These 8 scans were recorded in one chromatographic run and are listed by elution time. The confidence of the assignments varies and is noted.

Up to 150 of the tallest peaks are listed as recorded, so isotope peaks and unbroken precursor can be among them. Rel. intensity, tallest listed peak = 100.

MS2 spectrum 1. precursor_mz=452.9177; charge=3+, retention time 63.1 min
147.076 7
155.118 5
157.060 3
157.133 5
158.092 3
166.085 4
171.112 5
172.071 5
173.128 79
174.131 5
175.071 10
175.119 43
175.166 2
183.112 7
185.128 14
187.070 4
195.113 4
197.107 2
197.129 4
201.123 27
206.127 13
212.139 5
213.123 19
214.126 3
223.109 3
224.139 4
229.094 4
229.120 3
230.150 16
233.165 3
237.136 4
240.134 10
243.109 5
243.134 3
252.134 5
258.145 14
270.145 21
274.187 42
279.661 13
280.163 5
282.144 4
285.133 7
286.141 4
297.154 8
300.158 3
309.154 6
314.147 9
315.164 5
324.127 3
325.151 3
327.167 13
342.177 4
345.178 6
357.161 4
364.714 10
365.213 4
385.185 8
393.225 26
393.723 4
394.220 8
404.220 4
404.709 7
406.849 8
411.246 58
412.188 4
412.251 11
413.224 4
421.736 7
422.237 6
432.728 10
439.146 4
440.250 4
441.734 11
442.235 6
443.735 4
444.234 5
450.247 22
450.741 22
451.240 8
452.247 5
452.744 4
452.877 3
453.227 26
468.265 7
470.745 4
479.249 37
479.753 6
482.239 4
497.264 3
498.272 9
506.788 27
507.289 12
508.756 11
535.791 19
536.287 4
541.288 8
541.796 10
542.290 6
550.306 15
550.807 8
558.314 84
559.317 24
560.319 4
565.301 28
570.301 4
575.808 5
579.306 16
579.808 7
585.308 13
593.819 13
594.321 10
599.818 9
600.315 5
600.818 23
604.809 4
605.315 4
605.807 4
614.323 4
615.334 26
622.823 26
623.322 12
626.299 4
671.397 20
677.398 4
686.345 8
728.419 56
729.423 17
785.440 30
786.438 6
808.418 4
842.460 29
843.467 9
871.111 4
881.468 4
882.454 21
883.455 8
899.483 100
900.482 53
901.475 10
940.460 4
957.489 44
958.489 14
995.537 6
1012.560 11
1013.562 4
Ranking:
1. (cam)-ISSLGNGLFHVR	0.90
Interpreted peaks: [(147.076, "SS-28 internal"), (157.060, "SS-18 internal"), (158.092, "y(1)-17"), (171.112, "b(1)"), (172.071, "GN internal"), (173.128, "SL-28 internal"), (174.131, "SL-28 internal isotope"), (175.071, "SS internal"), (175.119, "y(1)"), (183.112, "SL-18 internal"), (201.123, "SL internal"), (206.127, "y(3)^2"), (229.094, "GNG internal"), (230.150, "a(2)"), (237.136, "HV internal"), (240.134, "b(2)-18"), (258.145, "b(2)"), (274.187, "y(2)"), (279.661, "y(4)^2"), (280.163, "y(4)^2 isotope"), (285.133, "FH internal"), (327.167, "b(3)-18"), (342.177, "LGNG internal"), (345.178, "b(3)"), (364.714, "y(6)^2"), (365.213, "y(6)^2 isotope"), (394.220, "y(3)-17"), (411.246, "y(3)"), (412.251, "y(3) isotope"), (413.224, "y(7)-17^2"), (421.736, "y(7)^2"), (422.237, "y(7)^2 isotope"), (440.250, "b(4)-18"), (441.734, "y(8)-17^2"), (442.235, "y(8)-17^2 isotope"), (450.247, "y(8)^2"), (498.272, "y(9)-17^2"), (506.788, "y(9)^2"), (507.289, "y(9)^2 isotope"), (541.288, "y(4)-17"), (541.796, "y(10)-17^2"), (550.306, "y(10)^2"), (550.807, "y(10)^2 isotope"), (558.314, "y(4)"), (559.317, "y(4) isotope"), (560.319, "y(4) 2nd isotope"), (585.308, "y(11)-17^2"), (593.819, "y(11)^2"), (594.321, "y(11)^2 isotope"), (671.397, "y(5)"), (686.345, "b(7)"), (728.419, "y(6)"), (729.423, "y(6) isotope"), (842.460, "y(7)"), (843.467, "y(7) isotope"), (882.454, "y(8)-17"), (883.455, "y(8)-17 isotope"), (899.483, "y(8)"), (900.482, "y(8) isotope"), (995.537, "y(9)-17"), (1012.560, "y(9)"), (1013.562, "y(9) isotope")]

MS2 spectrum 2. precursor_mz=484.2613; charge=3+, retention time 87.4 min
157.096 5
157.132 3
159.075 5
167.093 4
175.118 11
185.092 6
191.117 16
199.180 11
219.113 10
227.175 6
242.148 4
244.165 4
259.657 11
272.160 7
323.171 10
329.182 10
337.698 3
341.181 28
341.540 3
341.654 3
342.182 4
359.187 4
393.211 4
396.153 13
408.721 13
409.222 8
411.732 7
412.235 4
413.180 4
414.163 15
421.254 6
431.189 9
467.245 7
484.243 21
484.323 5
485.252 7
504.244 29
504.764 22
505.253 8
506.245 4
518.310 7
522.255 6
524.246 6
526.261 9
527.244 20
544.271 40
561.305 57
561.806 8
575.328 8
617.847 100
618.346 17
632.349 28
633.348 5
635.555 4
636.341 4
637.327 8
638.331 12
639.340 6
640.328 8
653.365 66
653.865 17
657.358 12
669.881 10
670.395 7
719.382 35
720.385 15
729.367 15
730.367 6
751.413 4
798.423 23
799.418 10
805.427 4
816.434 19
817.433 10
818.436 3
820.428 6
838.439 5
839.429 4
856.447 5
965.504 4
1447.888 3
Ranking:
1. (cam)-ITSYLPSGGPFVR	0.70
2. something else	0.30
Interpreted peaks: [(175.118, "y(1)"), (244.165, "a(2)"), (259.657, "y(4)^2"), (272.160, "b(2)"), (341.181, "b(3)-18"), (342.182, "b(3)-18 isotope"), (359.187, "b(3)"), (408.721, "y(8)^2"), (409.222, "y(8)^2 isotope"), (421.254, "y(3)"), (504.244, "b(4)-18"), (518.310, "y(4)"), (522.255, "b(4)"), (575.328, "y(5)"), (632.349, "y(6)"), (633.348, "y(6) isotope"), (719.382, "y(7)"), (720.385, "y(7) isotope"), (798.423, "y(8)-18"), (816.434, "y(8)"), (817.433, "y(8) isotope"), (818.436, "y(8) 2nd isotope")]

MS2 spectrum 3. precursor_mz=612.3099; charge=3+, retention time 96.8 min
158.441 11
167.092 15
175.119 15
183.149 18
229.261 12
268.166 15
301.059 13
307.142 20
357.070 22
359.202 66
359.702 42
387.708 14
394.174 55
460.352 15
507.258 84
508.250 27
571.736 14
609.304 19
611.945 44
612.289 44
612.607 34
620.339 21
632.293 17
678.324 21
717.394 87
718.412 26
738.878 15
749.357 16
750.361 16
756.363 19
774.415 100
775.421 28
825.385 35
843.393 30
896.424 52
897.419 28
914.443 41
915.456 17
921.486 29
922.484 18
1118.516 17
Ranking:
1. ALH(cam)ETFSAFGPILSC(cam)K	0.40
2. (cam)-ALHETFSAFGPILSC(cam)K	0.20
3. ALHE(cam)TFSAFGPILSC(cam)K	0.10
4. something else	0.30
The peaks do not settle the modification site.
Interpreted peaks under the best match: [(268.166, "GPI internal"), (307.142, "y(2)"), (359.202, "y(6)^2"), (359.702, "y(6)^2 isotope"), (387.708, "y(7)^2"), (394.174, "y(3)"), (507.258, "y(4)"), (508.250, "b(4)"), (609.304, "b(5)"), (620.339, "y(5)"), (717.394, "y(6)"), (756.363, "b(6)"), (774.415, "y(7)"), (775.421, "y(7) isotope"), (825.385, "b(7)-18"), (843.393, "b(7)"), (896.424, "b(8)-18"), (914.443, "b(8)"), (921.486, "y(8)"), (922.484, "y(8) isotope"), (1118.516, "b(10)")]

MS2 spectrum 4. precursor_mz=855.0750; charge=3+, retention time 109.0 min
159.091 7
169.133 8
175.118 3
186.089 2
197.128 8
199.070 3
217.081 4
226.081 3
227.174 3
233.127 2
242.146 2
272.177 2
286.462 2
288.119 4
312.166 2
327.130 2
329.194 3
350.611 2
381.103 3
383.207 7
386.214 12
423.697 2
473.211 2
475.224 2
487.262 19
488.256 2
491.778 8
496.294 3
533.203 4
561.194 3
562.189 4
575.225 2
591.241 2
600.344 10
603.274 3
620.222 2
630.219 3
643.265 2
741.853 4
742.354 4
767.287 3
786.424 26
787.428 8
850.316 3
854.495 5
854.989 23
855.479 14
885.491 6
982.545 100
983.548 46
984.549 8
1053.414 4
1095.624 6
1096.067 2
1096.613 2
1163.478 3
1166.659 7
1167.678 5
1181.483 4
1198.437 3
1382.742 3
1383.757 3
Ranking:
1. ENN(deam)GYSTTGQQSEALPVWITGPGR	0.95
Interpreted peaks: [(159.091, "immonium W"), (169.133, "PV-28 internal"), (175.118, "y(1)"), (186.089, "GQ internal"), (197.128, "PV internal"), (199.070, "SE-18 internal"), (217.081, "SE internal"), (226.081, "b(2)-18"), (288.119, "SEA internal"), (312.166, "y(3)-17"), (329.194, "y(3)"), (383.207, "PVW internal"), (386.214, "y(4)"), (487.262, "y(5)"), (491.778, "y(9)^2"), (496.294, "LPVW internal"), (561.194, "b(5)-18"), (600.344, "y(6)"), (767.287, "b(7)"), (786.424, "y(7)"), (787.428, "y(7) isotope"), (850.316, "b(8)-18"), (885.491, "y(8)"), (982.545, "y(9)"), (983.548, "y(9) isotope"), (984.549, "y(9) 2nd isotope"), (1053.414, "b(10)"), (1095.624, "y(10)"), (1163.478, "b(11)-18"), (1166.659, "y(11)"), (1181.483, "b(11)"), (1382.742, "y(13)"), (1383.757, "y(13) isotope")]

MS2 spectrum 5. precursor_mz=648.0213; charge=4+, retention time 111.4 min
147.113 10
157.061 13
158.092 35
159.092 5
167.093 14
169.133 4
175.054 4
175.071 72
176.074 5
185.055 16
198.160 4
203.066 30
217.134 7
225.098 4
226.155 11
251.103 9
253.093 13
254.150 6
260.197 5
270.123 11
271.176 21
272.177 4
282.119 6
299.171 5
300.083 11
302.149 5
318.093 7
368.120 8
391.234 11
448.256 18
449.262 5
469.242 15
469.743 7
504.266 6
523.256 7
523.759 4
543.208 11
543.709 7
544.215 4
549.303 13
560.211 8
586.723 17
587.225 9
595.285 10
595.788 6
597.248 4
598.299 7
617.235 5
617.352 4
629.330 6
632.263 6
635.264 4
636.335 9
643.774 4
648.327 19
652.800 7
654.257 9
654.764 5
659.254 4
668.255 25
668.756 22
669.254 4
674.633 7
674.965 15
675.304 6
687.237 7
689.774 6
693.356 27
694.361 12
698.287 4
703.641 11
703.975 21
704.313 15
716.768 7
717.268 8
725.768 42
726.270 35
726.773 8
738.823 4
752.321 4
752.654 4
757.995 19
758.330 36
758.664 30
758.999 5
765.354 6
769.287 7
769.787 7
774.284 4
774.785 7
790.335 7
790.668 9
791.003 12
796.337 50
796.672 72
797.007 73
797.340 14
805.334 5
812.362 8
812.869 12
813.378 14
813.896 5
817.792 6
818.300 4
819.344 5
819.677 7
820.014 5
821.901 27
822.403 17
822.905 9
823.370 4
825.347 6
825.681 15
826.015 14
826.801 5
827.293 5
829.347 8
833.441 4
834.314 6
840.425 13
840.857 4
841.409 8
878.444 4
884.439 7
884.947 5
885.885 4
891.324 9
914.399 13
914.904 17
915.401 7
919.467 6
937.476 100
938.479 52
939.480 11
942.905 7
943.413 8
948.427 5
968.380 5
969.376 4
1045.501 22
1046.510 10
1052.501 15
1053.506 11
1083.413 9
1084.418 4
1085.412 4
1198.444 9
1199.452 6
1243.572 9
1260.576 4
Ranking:
1. DSDYSHGFGFD(cam)DHDPFGSTGPFK	0.50
2. DSDYSHGFGFDDH(cam)DPFGSTGPFK	0.10
3. DSDYSHGFGFDD(cam)HDPFGSTGPFK	0.10
4. DSDYSH(cam)GFGFDDHDPFGSTGPFK	0.05
5. something else	0.25
The peaks do not settle the modification site.
Interpreted peaks under the best match: [(147.113, "y(1)"), (175.071, "a(2)"), (176.074, "a(2) isotope"), (185.055, "b(2)-18"), (203.066, "b(2)"), (225.098, "SH internal"), (251.103, "YS internal"), (253.093, "DH internal"), (282.119, "SHG internal"), (300.083, "b(3)-18"), (302.149, "PFG internal"), (318.093, "b(3)"), (368.120, "DHD internal"), (391.234, "y(3)"), (448.256, "y(4)"), (449.262, "y(4) isotope"), (469.242, "y(9)^2"), (469.743, "y(9)^2 isotope"), (549.303, "y(5)"), (595.285, "y(11)^2"), (595.788, "y(11)^2 isotope"), (636.335, "y(6)"), (652.800, "y(12)^2"), (674.633, "y(18)^3"), (674.965, "y(18)^3 isotope"), (675.304, "y(18)^3 2nd isotope"), (687.237, "b(6)-18"), (693.356, "y(7)"), (694.361, "y(7) isotope"), (703.641, "y(19)^3"), (703.975, "y(19)^3 isotope"), (704.313, "y(19)^3 2nd isotope"), (738.823, "y(13)^2"), (757.995, "y(20)^3"), (758.330, "y(20)^3 isotope"), (758.664, "y(20)^3 2nd isotope"), (758.999, "y(20)^3 3rd isotope"), (769.287, "b(13)^2"), (769.787, "b(13)^2 isotope"), (796.337, "y(21)^3"), (796.672, "y(21)^3 isotope"), (797.007, "y(21)^3 2nd isotope"), (797.340, "y(21)^3 3rd isotope"), (812.362, "y(14)^2"), (812.869, "y(14)^2 isotope"), (817.792, "b(14)-18^2"), (818.300, "b(14)-18^2 isotope"), (825.347, "y(22)^3"), (825.681, "y(22)^3 isotope"), (826.015, "y(22)^3 2nd isotope"), (826.801, "b(14)^2"), (840.425, "y(8)"), (891.324, "b(8)-18"), (914.399, "y(16)^2"), (914.904, "y(16)^2 isotope"), (915.401, "y(16)^2 2nd isotope"), (919.467, "y(9)-18"), (937.476, "y(9)"), (938.479, "y(9) isotope"), (939.480, "y(9) 2nd isotope"), (942.905, "y(17)^2"), (943.413, "y(17)^2 isotope"), (1052.501, "y(10)"), (1053.506, "y(10) isotope")]

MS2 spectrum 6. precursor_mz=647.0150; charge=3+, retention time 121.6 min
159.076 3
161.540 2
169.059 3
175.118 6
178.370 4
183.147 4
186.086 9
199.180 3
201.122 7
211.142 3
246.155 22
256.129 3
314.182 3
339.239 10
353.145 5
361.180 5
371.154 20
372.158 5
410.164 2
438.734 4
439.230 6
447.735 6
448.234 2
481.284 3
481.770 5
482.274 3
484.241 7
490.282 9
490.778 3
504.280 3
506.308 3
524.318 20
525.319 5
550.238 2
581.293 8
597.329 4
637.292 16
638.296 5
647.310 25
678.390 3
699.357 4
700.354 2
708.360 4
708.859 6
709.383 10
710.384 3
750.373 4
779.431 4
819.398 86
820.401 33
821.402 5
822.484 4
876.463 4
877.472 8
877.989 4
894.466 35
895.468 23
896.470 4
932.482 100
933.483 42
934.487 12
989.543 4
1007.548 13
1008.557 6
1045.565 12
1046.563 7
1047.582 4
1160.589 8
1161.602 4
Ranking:
1. GQKPLPGTDIIS(-h2o)LFEDAR	0.90
Interpreted peaks: [(159.076, "GT internal"), (169.059, "b(2)-17"), (175.118, "y(1)"), (183.147, "PL-28 internal"), (186.086, "b(2)"), (211.142, "PL internal"), (246.155, "y(2)"), (256.129, "PGT internal"), (314.182, "b(3)"), (339.239, "KPL internal"), (361.180, "y(3)"), (371.154, "PGTD internal"), (372.158, "PGTD internal isotope"), (438.734, "b(9)-18^2"), (447.735, "b(9)^2"), (448.234, "b(9)^2 isotope"), (484.241, "PGTDI internal"), (504.280, "b(10)^2"), (506.308, "b(5)-18"), (524.318, "b(5)"), (525.319, "b(5) isotope"), (581.293, "PLPGTD internal"), (637.292, "y(5)"), (638.296, "y(5) isotope"), (678.390, "b(7)"), (699.357, "y(13)-18^2"), (708.360, "y(13)^2"), (708.859, "y(13)^2 isotope"), (750.373, "y(6)"), (779.431, "b(8)"), (819.398, "y(7)"), (820.401, "y(7) isotope"), (821.402, "y(7) 2nd isotope"), (876.463, "b(9)-18"), (877.472, "y(16)^2"), (894.466, "b(9)"), (895.468, "b(9) isotope"), (896.470, "b(9) 2nd isotope"), (932.482, "y(8)"), (933.483, "y(8) isotope"), (934.487, "y(8) 2nd isotope"), (989.543, "b(10)-18"), (1007.548, "b(10)"), (1008.557, "b(10) isotope"), (1045.565, "y(9)"), (1046.563, "y(9) isotope"), (1160.589, "y(10)"), (1161.602, "y(10) isotope")]

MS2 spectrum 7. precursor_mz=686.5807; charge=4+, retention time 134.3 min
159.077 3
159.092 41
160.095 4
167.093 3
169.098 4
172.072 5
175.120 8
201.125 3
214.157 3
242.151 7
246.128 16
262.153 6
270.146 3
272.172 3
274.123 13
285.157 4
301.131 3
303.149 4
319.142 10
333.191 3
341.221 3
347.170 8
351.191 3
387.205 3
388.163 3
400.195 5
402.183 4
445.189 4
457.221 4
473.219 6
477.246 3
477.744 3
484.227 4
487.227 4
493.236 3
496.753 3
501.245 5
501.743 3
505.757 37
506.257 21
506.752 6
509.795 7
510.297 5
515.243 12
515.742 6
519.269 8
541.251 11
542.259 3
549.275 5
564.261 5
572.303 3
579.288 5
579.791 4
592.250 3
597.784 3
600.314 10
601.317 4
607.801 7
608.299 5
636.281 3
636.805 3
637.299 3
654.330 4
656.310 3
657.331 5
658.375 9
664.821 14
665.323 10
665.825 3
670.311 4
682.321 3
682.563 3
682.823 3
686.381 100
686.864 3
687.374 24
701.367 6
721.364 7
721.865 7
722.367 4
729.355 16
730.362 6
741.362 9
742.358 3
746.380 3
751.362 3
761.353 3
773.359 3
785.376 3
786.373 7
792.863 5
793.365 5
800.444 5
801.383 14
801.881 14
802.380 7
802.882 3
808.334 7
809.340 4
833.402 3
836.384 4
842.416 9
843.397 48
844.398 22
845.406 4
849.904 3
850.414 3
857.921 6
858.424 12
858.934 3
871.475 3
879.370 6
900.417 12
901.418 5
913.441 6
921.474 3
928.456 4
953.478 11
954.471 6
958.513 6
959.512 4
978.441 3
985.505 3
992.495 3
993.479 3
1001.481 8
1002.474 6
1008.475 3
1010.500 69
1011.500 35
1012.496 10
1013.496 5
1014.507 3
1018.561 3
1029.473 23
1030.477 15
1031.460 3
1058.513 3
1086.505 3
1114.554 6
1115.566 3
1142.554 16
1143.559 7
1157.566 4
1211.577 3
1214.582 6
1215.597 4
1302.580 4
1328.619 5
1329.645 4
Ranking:
1. RGADSLENWLC(cam)INGFPATSIH(cam)GDR	0.70
2. something else	0.30
Interpreted peaks: [(159.092, "immonium W"), (160.095, "immonium W isotope"), (169.098, "PA internal"), (172.072, "NG internal"), (175.120, "y(1)"), (201.125, "SL internal"), (246.128, "LC(cam)-28 internal"), (270.146, "PAT internal"), (274.123, "LC(cam) internal"), (285.157, "ING internal"), (301.131, "NW internal"), (319.142, "NGF internal"), (347.170, "y(3)"), (387.205, "LC(cam)I internal"), (388.163, "C(cam)IN internal"), (400.195, "b(4)"), (445.189, "C(cam)ING internal"), (457.221, "y(8)^2"), (487.227, "b(5)"), (496.753, "y(9)-18^2"), (505.757, "y(9)^2"), (506.257, "y(9)^2 isotope"), (515.243, "b(9)^2"), (515.742, "b(9)^2 isotope"), (541.251, "y(4)"), (542.259, "y(4) isotope"), (579.288, "y(10)^2"), (579.791, "y(10)^2 isotope"), (600.314, "b(6)"), (601.317, "b(6) isotope"), (607.801, "y(11)^2"), (608.299, "y(11)^2 isotope"), (637.299, "y(5)-17"), (654.330, "y(5)"), (656.310, "y(12)-17^2"), (664.821, "y(12)^2"), (665.323, "y(12)^2 isotope"), (665.825, "y(12)^2 2nd isotope"), (682.321, "parent-17^4"), (721.364, "y(13)^2"), (721.865, "y(13)^2 isotope"), (722.367, "y(13)^2 2nd isotope"), (729.355, "b(7)"), (730.362, "b(7) isotope"), (741.362, "y(6)"), (785.376, "b(14)-17^2"), (792.863, "y(14)-17^2"), (793.365, "y(14)-17^2 isotope"), (801.383, "y(14)^2"), (801.881, "y(14)^2 isotope"), (802.380, "y(14)^2 2nd isotope"), (802.882, "y(14)^2 3rd isotope"), (842.416, "y(7)"), (843.397, "b(8)"), (844.398, "b(8) isotope"), (845.406, "b(8) 2nd isotope"), (857.921, "y(15)^2"), (858.424, "y(15)^2 isotope"), (913.441, "y(8)"), (992.495, "y(9)-18"), (993.479, "y(9)-17"), (1001.481, "a(9)"), (1010.500, "y(9)"), (1011.500, "y(9) isotope"), (1012.496, "y(9) 2nd isotope"), (1013.496, "y(9) 3rd isotope"), (1029.473, "b(9)"), (1030.477, "b(9) isotope"), (1142.554, "b(10)"), (1143.559, "b(10) isotope"), (1157.566, "y(10)"), (1214.582, "y(11)"), (1302.580, "b(11)"), (1328.619, "y(12)")]

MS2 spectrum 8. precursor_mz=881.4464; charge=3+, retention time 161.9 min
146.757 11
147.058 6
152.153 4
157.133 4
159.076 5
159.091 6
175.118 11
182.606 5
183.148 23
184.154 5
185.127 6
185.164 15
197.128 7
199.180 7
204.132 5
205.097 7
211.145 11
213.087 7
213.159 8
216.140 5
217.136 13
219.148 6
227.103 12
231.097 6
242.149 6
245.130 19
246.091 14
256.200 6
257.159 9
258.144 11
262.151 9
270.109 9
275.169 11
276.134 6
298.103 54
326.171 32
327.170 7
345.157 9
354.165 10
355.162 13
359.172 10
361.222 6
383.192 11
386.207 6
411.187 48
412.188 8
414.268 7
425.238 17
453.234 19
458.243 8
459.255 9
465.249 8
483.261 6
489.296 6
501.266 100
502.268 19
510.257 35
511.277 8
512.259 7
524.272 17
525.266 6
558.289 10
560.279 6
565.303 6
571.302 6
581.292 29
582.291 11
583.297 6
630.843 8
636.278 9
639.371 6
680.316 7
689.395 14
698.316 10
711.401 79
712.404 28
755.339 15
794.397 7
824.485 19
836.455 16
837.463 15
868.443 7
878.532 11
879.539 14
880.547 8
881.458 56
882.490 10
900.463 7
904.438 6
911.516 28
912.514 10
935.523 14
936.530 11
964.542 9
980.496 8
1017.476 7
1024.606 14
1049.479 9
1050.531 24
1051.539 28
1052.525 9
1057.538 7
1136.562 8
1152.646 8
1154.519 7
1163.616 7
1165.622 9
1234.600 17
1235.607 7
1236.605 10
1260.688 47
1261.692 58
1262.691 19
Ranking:
1. MLLTMGFEGATEVPIDVFSQLVSR isolated at M+2	0.90
Interpreted peaks: [(175.118, "y(1)"), (217.136, "a(2)"), (245.130, "b(2)"), (262.151, "y(2)"), (361.222, "y(3)"), (459.255, "b(4)"), (630.843, "y(11)^2"), (689.395, "y(6)"), (794.397, "b(7)"), (836.455, "y(7)"), (837.463, "y(7) isotope"), (935.523, "y(8)"), (936.530, "y(8) isotope"), (1163.616, "y(10)"), (1260.688, "y(11)"), (1261.692, "y(11) isotope"), (1262.691, "y(11) 2nd isotope")]

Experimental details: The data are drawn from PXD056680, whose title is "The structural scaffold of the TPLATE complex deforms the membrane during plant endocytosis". The origin of the sample is Arabidopsis thaliana. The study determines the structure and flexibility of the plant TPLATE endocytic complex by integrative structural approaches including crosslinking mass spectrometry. The protease used was trypsin.